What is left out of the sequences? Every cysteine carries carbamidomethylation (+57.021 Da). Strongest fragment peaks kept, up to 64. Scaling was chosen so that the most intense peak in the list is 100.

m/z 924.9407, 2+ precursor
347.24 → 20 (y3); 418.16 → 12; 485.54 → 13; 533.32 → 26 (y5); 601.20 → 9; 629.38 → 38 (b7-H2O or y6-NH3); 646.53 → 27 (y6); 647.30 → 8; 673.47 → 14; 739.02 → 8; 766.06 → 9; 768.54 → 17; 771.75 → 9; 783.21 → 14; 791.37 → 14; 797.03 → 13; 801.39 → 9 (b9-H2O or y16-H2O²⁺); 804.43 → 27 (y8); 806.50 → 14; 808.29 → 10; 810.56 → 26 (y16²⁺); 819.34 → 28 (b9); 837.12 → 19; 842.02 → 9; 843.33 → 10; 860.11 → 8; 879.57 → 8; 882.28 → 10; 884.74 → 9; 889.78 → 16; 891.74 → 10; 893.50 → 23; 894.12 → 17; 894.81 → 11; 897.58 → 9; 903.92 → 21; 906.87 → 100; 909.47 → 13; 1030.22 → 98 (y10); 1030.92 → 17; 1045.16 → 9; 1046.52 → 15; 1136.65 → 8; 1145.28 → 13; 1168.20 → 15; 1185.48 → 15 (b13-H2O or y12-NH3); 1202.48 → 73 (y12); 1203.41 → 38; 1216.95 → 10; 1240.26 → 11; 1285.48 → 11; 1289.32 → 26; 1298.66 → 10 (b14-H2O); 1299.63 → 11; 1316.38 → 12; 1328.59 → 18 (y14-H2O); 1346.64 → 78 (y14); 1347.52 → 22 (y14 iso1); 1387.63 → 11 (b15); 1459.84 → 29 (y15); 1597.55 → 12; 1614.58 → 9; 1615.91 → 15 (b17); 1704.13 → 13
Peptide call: GTACLGSGDPESAIADLSK (secure)
Modifications: only the fixed ones
Monoisotopic mass: 1847.8571 Da
Error: +5.3 ppm
Explained intensity: 46%
Cleavages seen: 11 of 18
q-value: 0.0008
Neutral mass: 1847.867 Da
Residues the ladder does not order: G1-A3, G6-S7, G8-D9, P10-E11, S12-A13, S18-K19

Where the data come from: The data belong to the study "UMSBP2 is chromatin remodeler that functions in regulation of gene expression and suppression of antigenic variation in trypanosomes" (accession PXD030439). The sample was taken from Trypanosoma brucei. The study examines whether the Trypanosoma brucei zinc-finger protein UMSBP2 acts as a chromatin remodeler. Proteins binding UMSBP2 were captured from cell lysate on an affinity column carrying UMSBP2, eluted with high salt, separated by SDS-PAGE, and gel bands were identified by LC-MS/MS. Experimental condition: material: cell lysate; treatment: affinity pull-down with TbUMSBP2 bait; extract: high-salt eluate, SDS-PAGE gel band, tryptic digest. Proteins were cut into peptides with trypsin. Fragmentation by CID; spectra measured on LTQ Orbitrap. Expect fragment mass errors of up to 0.5 m/z.